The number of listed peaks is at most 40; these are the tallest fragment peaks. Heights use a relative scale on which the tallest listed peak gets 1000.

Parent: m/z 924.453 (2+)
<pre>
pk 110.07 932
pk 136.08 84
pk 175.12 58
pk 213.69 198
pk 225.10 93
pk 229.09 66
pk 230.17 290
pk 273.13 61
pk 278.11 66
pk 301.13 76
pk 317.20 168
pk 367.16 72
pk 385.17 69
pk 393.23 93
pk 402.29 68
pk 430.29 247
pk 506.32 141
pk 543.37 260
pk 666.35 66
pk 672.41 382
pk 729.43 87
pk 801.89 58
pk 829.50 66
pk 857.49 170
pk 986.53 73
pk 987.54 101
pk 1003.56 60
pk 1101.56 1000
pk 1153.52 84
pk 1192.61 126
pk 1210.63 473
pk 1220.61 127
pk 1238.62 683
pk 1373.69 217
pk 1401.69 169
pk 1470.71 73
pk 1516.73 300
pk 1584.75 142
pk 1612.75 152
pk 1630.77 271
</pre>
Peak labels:
110.07 → imm(H)
136.08 → imm(Y)
229.09 → NN internal
230.17 → whole tag
273.13 → HY-CO internal
278.11 → YN internal
301.13 → HY internal
317.20 → b1
402.29 → a2
430.29 → b2
543.37 → b3
672.41 → b4
729.43 → b5
829.50 → a6
857.49 → b6
986.53 → b7
1101.56 → b8
1210.63 → a9
1220.61 → b9-H2O
1238.62 → b9
1373.69 → a10
1401.69 → b10
1612.75 → b12-NH3
ID: [TMT6plex]-SLLEGQEDHYNNLS
Posterior probability: 0.99
Alternatives: none found
Modifications: a TMT 6/10/11-plex tag on the N-terminus | Explained intensity: 75% | Cleavages seen: 10 of 13 | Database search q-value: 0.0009 | From protein: Keratin, type I cytoskeletal 19 (KRT19, P08727) | Observed mass: 1846.891 Da | Peptide ends: one end was not made by the enzyme

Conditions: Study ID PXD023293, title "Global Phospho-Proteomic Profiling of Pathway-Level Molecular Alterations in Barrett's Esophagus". The sample was sourced from Homo sapiens. Sample details: material: esophageal biopsy; multiplexed: Barrett's esophagus, paired adjacent normal and non-Barrett's control biopsies. The proteins underwent trypsin digestion. Data were collected on Q Exactive HF-X. The peak lists were processed by MaxQuant, which moves fragments of known charge to their 1+ m/z.